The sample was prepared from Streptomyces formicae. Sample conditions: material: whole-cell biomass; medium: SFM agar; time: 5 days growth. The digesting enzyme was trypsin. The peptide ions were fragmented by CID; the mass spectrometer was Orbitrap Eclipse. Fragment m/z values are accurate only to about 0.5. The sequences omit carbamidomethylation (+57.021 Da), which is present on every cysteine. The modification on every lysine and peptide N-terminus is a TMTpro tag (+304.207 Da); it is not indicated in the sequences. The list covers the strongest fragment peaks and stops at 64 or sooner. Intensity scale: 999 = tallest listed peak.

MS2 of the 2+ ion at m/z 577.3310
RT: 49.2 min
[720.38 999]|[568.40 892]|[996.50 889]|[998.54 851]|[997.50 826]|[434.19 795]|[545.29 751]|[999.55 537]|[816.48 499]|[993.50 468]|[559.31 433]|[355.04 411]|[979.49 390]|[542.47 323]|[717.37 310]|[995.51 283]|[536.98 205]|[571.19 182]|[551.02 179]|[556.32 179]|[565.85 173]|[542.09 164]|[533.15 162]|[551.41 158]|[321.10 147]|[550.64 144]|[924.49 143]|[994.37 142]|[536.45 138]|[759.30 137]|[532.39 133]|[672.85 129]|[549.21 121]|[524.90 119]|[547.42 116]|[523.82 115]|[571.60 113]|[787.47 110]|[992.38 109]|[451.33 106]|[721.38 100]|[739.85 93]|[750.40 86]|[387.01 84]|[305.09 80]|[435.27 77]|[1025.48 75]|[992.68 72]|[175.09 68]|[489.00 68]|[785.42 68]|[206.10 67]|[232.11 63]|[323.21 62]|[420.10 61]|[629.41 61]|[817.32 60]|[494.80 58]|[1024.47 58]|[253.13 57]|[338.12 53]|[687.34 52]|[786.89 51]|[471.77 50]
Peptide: EPSVVYR (0.90)
Calculated mass: 1152.6464 Da | Intensity explained: 30% | Precursor neutral mass: 1152.647 Da | Stretches of unproven order: P2-V4
Identified fragments:
y6	720.38
parent-H2O^2	568.40
b1	434.19
b5	816.48
b6	979.49
b4	717.37
y2-NH3	321.10
y6 13C	721.38
b1 13C	435.27
y1	175.09
y3-NH3	420.10
b5 13C	817.32
y2	338.12